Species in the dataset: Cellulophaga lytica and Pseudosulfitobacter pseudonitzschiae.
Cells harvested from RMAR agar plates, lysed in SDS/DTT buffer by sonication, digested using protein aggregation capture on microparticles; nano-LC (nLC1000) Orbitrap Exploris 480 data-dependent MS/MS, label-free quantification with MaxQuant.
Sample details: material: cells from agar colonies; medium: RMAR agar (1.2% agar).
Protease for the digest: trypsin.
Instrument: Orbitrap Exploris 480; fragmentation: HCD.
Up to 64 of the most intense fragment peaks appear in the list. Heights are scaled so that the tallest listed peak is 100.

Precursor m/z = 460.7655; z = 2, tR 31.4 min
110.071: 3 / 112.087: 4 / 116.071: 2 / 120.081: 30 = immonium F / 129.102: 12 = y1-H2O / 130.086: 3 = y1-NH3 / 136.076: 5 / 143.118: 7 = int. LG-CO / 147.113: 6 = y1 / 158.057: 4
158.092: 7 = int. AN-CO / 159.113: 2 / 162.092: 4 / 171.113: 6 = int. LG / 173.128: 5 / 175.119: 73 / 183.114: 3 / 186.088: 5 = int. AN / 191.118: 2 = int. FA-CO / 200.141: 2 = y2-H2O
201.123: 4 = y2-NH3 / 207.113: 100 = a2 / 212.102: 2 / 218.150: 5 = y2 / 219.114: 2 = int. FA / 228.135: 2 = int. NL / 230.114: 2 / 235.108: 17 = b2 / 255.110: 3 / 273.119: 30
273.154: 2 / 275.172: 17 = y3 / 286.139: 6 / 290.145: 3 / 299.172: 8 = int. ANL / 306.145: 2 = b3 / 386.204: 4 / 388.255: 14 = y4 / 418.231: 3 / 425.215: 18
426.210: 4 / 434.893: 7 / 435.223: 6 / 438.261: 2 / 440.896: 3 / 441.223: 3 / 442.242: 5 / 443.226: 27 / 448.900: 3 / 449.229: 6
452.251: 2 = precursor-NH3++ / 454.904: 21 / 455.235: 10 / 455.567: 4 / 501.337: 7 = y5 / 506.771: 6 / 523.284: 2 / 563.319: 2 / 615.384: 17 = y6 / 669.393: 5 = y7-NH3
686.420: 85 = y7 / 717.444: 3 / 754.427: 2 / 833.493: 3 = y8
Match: SFANLLGAK (99%)
Formula: C42H69N11O12
Calculated mass: 919.5127 Da
Precursor error: +4.0 ppm
Intensity explained: 55%
Bonds covered: 8 of 8
Species: Cellulophaga lytica
Measured neutral mass: 919.516 Da